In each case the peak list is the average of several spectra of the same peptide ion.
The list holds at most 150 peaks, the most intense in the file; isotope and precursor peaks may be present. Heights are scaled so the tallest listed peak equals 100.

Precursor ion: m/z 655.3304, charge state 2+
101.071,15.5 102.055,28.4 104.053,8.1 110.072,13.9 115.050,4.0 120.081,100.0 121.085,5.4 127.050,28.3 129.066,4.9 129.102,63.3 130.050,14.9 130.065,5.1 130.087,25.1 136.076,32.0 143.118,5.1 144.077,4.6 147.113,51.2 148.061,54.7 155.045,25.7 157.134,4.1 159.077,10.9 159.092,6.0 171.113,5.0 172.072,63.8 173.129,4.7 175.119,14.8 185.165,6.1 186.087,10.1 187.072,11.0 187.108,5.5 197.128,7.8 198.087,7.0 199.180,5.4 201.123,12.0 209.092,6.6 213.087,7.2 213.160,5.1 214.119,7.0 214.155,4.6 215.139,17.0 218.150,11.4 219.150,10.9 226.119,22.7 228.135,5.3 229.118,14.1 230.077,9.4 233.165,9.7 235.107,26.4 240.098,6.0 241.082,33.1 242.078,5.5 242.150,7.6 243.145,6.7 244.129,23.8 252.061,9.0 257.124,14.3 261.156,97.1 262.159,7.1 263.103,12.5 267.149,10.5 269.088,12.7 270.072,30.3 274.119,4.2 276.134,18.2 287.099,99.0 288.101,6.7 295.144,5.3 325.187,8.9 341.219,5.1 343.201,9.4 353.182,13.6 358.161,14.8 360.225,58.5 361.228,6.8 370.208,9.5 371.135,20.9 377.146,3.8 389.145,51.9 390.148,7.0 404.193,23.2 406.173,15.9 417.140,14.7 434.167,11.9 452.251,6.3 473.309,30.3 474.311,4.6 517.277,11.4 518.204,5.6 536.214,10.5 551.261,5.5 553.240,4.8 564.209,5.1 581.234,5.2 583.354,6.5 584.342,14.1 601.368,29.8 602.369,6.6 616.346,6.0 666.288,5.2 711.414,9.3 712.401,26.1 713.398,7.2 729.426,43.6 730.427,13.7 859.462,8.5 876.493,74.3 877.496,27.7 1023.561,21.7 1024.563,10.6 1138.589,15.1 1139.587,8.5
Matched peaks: 147.113 -> y1; 261.156 -> y2; 360.225 -> y3; 473.309 -> y4; 601.368 -> y5; 729.426 -> y6; 876.493 -> y7; 1023.561 -> y8; 1138.589 -> y9; 172.072 -> b2; 287.099 -> b3; 434.167 -> b4; 581.234 -> b5; 129.102 -> y1-H2O; 130.087 -> y1-NH3; 243.145 -> y2-H2O; 244.129 -> y2-NH3; 343.201 -> y3-NH3; 584.342 -> y5-NH3; 712.401 -> y6-NH3; 859.462 -> y7-NH3; 155.045 -> b2-NH3; 269.088 -> b3-H2O; 270.072 -> b3-NH3; 417.140 -> b4-NH3; 564.209 -> b5-NH3; 144.077 -> a2; 406.173 -> a4; 553.240 -> a5; 185.165 -> internal IV-CO; 213.160 -> internal IV; 214.119 -> internal VN; 214.155 -> internal QI-CO; 230.077 -> internal ND; 235.107 -> internal DF-CO; 242.150 -> internal QI; 257.124 -> internal QQ; 263.103 -> internal DF; 267.149 -> internal FF-CO; 276.134 -> internal FQ; 295.144 -> internal FF; 341.219 -> internal QIV; 370.208 -> internal QQI; 377.146 -> internal NDF; 404.193 -> internal FQQ; 517.277 -> internal FQQI; 551.261 -> internal FFQQ; 101.071 -> imm(Q); 120.081 -> imm(F); 121.085 -> imm(F) 13C; 262.159 -> y2 13C; 288.101 -> b3 13C; 361.228 -> y3 13C; 474.311 -> y4 13C; 602.369 -> y5 13C; 713.398 -> y6-NH3 13C; 730.427 -> y6 13C; 877.496 -> y7 13C; 1024.563 -> y8 13C; 1139.587 -> y9 13C
Suggested sequence: GNDFFQQIVNK
Conf.: high, 99%
PTMs: none
Chemical formula: C59H88N16O18
Theoretical neutral mass: 1308.6463 Da
Matched intensity: 67%
Cleavages seen: 9 of 10
Source protein: Fumarate hydratase class I, anaerobic (fumB, P14407)
Location: 531-541
Species: Escherichia coli
Order not fixed by the main ion series: G1-N2

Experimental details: The sample analysed here came from Escherichia coli. Fragmentation was carried out by HCD.